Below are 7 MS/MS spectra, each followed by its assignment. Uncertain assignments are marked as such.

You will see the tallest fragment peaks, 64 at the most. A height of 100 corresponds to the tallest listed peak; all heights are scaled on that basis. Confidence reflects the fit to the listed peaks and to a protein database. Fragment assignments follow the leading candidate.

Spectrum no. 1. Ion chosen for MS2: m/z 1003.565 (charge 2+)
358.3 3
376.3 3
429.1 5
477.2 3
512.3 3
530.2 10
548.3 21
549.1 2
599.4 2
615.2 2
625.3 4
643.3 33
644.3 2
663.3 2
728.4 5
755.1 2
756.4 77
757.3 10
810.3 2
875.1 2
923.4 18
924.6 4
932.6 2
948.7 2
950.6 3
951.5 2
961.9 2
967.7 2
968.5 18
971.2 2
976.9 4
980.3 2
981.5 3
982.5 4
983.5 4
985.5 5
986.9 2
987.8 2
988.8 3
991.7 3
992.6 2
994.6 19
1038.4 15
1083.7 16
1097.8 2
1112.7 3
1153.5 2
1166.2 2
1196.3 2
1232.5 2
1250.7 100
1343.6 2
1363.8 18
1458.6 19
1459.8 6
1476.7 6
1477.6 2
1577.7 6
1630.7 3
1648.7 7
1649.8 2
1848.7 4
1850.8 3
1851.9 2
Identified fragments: 376.3 y(1), 477.2 y(2), 548.3 y(3), 663.3 y(4), 810.3 y(5), 923.4 y(6), 1038.4 y(7), 1153.5 y(8), 1250.7 y(9), 1363.8 y(10), 1476.7 y(11), 1577.7 y(12), 1648.7 y(13), 429.1 b(2), 530.2 b(3), 643.3 b(4), 756.4 b(5), 968.5 b(7), 1083.7 b(8), 1343.6 b(10), 1458.6 b(11), 1630.7 b(13), 1232.5 y(9)-H2O, 512.3 b(3)-H2O, 625.3 b(4)-H2O, 615.2 a(4), 728.4 a(5), 994.6 parent-H2O²⁺, 549.1 y(3) M+1, 644.3 b(4) M+1, 757.3 b(5) M+1, 1477.6 y(11) M+1, 1649.8 y(13) M+1
Suggested sequence: [TMT6plex]-QATLIPDDLFDATK[TMT6plex] (high)

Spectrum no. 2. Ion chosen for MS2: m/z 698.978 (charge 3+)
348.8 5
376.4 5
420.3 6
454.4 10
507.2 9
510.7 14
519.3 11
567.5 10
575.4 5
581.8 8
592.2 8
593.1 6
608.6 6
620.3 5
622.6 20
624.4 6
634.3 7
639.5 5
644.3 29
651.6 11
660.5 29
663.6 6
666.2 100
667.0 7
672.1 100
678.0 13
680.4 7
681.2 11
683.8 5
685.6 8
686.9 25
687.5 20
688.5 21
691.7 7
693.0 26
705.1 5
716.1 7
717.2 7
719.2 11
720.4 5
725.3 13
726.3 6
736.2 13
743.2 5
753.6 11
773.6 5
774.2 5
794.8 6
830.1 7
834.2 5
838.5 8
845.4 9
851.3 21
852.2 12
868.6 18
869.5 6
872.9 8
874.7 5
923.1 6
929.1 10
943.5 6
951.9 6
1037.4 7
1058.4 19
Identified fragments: 420.3 y(4), 507.2 y(5), 736.2 y(7), 851.3 y(8), 1037.4 y(9), 519.3 y(9)²⁺, 620.3 y(11)²⁺, 678.0 y(12)²⁺, 644.3 b(3), 943.5 b(6), 1058.4 b(7), 622.6 b(8)²⁺, 680.4 b(9)²⁺, 794.8 b(11)²⁺, 838.5 b(12)²⁺, 834.2 y(8)-NH3, 872.9 b(13)-H2O²⁺, 693.0 parent-H2O³⁺, 852.2 y(8) M+1
Suggested sequence: [TMT6plex]-WDLPDSDWDNDSSSAR (high)

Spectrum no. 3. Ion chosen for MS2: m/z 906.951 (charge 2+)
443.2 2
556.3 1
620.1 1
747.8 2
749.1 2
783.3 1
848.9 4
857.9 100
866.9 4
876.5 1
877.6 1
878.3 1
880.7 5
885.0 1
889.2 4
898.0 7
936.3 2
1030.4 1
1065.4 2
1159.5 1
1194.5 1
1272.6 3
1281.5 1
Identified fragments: 1272.6 y(11), 783.3 b(5), 443.2 b(3)-H3PO4, 556.3 b(4)-H3PO4, 857.9 parent-H3PO4²⁺, 898.0 parent-H2O²⁺
Suggested sequence: [TMT6plex]-SGS[Phospho]IEQASLVVEER (low); alternatively [TMT6plex]-S[Phospho]GSIEQASLVVEER (very low)
Localization is not certain.

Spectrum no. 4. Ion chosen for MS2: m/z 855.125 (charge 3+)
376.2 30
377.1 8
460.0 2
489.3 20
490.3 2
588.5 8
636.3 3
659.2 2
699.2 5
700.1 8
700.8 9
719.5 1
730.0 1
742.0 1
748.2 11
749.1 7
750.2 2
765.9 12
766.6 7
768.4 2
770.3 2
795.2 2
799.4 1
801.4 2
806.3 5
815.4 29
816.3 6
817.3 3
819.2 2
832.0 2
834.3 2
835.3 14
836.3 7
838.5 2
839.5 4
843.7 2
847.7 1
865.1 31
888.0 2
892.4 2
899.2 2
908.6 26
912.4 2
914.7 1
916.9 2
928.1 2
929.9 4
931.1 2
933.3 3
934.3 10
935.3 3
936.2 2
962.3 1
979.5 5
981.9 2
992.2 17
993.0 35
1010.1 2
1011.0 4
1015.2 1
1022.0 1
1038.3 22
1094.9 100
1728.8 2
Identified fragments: 376.2 y(1), 489.3 y(2), 588.5 y(3), 748.2 y(4), 835.3 y(5), 934.3 y(6), 933.3 y(14)²⁺, 699.2 b(4), 700.8 b(10)²⁺, 765.9 b(11)²⁺, 815.4 b(12)²⁺, 865.1 b(13)²⁺, 908.6 b(14)²⁺, 1038.3 b(16)²⁺, 1094.9 b(17)²⁺, 806.3 b(12)-H2O²⁺, 979.5 b(15)-H2O²⁺, 377.1 y(1) M+1, 490.3 y(2) M+1, 749.1 y(4) M+1, 836.3 y(5) M+1, 935.3 y(6) M+1
Suggested sequence: [TMT6plex]-EVIQPDVMEEMVVSC[Carbamidomethyl]VIK[TMT6plex] (fairly high)

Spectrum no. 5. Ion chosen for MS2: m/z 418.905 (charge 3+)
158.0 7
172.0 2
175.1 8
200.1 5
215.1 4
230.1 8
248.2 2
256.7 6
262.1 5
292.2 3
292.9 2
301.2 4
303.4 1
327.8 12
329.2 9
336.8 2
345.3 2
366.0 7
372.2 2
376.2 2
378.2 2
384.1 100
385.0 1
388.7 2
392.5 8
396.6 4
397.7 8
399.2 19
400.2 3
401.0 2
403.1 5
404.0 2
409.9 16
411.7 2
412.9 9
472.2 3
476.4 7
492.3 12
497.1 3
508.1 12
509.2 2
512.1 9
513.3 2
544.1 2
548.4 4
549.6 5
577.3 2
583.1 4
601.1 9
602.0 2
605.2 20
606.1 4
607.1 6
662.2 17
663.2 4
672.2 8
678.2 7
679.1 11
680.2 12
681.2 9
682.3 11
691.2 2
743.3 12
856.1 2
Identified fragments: 175.1 y(1), 262.1 y(2), 399.2 y(3), 512.1 y(4), 256.7 y(4)²⁺, 292.2 y(5)²⁺, 392.5 y(7)²⁺, 472.2 b(2), 601.1 b(3), 672.2 b(4), 743.3 b(5), 158.0 y(1)-NH3, 384.1 y(7)-NH3²⁺, 327.8 y(6)²⁺ or b(4)-H2O²⁺, 412.9 parent-H2O³⁺, 400.2 y(3) M+1, 513.3 y(4) M+1, 602.0 b(3) M+1
Suggested sequence: [TMT6plex]-ELEAALHSR (high)

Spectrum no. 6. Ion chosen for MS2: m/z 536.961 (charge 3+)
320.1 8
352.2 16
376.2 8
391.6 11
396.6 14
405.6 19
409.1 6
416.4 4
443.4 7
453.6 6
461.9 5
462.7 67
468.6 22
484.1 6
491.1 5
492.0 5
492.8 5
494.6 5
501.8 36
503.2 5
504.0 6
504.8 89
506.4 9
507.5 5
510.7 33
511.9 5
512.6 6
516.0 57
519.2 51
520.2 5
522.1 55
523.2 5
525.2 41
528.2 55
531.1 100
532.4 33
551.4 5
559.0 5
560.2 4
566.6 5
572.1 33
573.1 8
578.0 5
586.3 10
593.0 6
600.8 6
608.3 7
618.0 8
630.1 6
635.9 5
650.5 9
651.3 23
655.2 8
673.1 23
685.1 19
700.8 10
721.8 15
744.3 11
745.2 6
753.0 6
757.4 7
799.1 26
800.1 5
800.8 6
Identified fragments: 409.1 y(3), 685.1 y(5), 799.1 y(6), 468.6 y(7)²⁺, 673.1 b(5), 405.6 b(6)²⁺, 462.7 b(7)²⁺, 396.6 b(6)-H2O²⁺, 519.2 y(8)²⁺ or b(8)²⁺, 572.1 y(4) or b(4), 531.1 parent-H2O³⁺, 800.1 y(6) M+1
Suggested sequence: [TMT6plex]-IASATHNIYAYR (high)

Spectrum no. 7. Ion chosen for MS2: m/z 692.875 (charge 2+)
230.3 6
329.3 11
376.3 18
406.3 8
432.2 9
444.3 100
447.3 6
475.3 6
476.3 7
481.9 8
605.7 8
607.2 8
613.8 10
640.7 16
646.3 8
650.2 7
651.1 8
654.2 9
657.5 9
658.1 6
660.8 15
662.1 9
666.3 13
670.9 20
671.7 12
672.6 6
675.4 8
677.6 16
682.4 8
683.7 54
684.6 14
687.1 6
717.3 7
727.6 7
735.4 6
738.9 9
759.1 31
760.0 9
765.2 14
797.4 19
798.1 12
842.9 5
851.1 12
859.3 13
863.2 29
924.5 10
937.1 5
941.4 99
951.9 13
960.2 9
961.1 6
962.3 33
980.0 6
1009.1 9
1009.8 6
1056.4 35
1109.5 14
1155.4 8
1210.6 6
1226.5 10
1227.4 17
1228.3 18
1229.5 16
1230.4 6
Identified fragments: 650.2 y(5), 941.4 y(7), 1056.4 y(8), 329.3 b(1), 444.3 b(2), 607.2 b(3), 735.4 b(4), 863.2 b(5), 962.3 b(6), 1109.5 b(7), 1210.6 b(8), 924.5 y(7)-NH3, 717.3 b(4)-H2O, 683.7 parent-H2O²⁺
Suggested sequence: [TMT6plex]-VDYQQVFTR (high)

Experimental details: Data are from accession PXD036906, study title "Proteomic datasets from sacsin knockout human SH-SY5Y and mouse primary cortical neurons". The sample derives from Mus musculus. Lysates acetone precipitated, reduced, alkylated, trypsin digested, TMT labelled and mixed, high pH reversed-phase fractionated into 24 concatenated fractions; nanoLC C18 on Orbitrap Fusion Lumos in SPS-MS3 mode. The protease used was trypsin. MS/MS fragmentation: CID. Fragment m/z values are accurate only to about 0.5.